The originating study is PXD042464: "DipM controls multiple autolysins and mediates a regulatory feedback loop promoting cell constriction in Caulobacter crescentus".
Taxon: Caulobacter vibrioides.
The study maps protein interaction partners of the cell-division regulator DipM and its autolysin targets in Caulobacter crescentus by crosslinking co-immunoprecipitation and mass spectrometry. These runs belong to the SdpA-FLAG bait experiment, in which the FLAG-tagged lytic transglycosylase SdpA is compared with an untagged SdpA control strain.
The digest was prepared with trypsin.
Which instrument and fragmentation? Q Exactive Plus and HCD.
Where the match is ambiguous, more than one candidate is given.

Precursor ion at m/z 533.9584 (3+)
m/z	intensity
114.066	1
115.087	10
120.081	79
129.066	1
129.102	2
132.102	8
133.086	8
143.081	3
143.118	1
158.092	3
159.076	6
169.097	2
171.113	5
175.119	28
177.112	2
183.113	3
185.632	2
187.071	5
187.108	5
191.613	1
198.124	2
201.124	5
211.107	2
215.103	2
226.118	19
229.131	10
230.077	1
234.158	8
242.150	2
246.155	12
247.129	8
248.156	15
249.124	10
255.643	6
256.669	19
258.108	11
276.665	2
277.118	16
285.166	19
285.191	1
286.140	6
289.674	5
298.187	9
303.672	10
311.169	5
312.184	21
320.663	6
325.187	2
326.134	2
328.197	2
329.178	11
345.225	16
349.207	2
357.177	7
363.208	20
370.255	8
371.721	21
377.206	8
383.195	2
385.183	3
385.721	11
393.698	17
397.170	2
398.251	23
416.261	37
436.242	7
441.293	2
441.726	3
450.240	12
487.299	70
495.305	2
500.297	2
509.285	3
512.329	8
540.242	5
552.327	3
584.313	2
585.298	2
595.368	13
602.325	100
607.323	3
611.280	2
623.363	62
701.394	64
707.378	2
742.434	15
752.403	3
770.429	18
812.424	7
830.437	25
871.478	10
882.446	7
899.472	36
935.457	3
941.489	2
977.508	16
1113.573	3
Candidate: AGRIPQFEVDAAVAR
Conf.: confident, 99%
Not ruled out: nothing close
PTMs: none
Matched intensity: 79%
Bonds covered: 13 of 14
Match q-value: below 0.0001
Protein match: beta-glucosidase (CCNA_03149, A0A0H3CBJ4)
Species: Caulobacter vibrioides
Precursor neutral mass: 1598.853 Da
What each peak is: {"y1": 175.119, "y2": 246.155, "y3": 345.225, "y4": 416.261, "y5": 487.299, "y6": 602.325, "y7": 701.394, "y8": 830.437, "y9": 977.508, "b2": 129.066, "b3": 285.166, "b4": 398.251, "b5": 495.305, "b5(2+)": 248.156, "b6": 623.363, "b6(2+)": 312.184, "b7": 770.429, "b7(2+)": 385.721, "b8": 899.472, "b8(2+)": 450.240, "b10": 1113.573, "y1-NH3": 158.092, "y2-NH3": 229.131, "y3-NH3": 328.197, "y6-H2O": 584.313, "y6-NH3": 585.298, "y8-H2O": 812.424, "b6-NH3(2+)": 303.672, "b7-NH3(2+)": 377.206, "b8-NH3": 882.446, "b8-NH3(2+)": 441.726, "a4": 370.255, "a6": 595.368, "a7": 742.434, "a8": 871.478, "internal-AA-CO": 115.087, "internal-AA": 143.081, "internal-AV-CO": 143.118, "internal-DA-CO": 159.076, "internal-AV": 171.113, "internal-DA": 187.071, "internal-VD-CO": 187.108, "internal-PQ-CO": 198.124, "internal-VD": 215.103, "internal-PQ": 226.118, "internal-AAV": 242.150, "internal-FE-CO": 249.124, "internal-DAA": 258.108, "internal-FE": 277.118, "internal-VDA": 286.140, "internal-VDAA": 357.177, "Imm-F": 120.081}